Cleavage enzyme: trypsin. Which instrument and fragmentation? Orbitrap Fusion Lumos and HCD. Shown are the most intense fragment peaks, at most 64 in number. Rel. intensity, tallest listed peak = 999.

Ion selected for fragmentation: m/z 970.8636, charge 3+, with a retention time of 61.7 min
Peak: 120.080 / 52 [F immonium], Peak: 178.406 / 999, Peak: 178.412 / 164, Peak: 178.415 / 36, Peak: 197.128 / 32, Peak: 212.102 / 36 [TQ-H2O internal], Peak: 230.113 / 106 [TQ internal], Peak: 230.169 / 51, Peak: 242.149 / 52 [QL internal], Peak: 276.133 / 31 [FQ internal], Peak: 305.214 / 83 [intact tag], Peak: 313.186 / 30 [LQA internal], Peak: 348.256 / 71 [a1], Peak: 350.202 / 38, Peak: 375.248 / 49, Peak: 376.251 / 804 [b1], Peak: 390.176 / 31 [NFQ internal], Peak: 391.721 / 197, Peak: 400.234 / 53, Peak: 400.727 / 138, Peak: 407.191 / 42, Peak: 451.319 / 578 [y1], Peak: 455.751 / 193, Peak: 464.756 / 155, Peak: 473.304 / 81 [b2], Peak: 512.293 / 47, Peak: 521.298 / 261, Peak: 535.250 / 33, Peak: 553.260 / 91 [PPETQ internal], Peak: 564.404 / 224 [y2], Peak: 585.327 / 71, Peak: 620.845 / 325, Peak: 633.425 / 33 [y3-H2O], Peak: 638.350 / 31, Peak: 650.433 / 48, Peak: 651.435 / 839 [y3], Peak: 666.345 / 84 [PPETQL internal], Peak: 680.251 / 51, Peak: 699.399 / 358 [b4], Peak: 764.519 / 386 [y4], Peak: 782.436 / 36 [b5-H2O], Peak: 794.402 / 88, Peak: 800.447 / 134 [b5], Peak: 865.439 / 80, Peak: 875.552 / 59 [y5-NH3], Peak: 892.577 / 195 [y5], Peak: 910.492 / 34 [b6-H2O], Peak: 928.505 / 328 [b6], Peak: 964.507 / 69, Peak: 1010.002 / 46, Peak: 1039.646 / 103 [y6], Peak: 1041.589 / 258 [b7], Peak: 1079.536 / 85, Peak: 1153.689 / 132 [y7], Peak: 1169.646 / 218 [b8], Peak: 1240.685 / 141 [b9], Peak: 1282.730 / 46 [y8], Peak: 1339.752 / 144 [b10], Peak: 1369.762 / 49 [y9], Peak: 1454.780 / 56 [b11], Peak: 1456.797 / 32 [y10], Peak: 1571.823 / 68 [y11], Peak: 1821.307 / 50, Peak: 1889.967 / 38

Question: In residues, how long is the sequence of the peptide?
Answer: Number of residues: 21.

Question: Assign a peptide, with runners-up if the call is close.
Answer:
- [TMTpro]-APPETQLQAVDSSENFQISLK[TMTpro], secure

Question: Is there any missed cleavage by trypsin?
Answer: No missed sites.